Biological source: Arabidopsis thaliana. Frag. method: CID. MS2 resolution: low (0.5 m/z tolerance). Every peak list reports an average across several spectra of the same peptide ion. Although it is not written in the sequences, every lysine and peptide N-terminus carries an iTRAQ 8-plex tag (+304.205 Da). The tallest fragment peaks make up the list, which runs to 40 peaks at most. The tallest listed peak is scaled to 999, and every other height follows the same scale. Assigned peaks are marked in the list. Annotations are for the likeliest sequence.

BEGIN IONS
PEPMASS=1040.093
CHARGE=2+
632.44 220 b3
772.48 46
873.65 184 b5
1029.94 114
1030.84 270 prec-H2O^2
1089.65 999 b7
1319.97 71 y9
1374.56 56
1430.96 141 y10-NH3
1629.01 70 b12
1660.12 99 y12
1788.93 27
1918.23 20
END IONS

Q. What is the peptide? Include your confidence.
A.
1) DLVQITDPAEIEK - 99%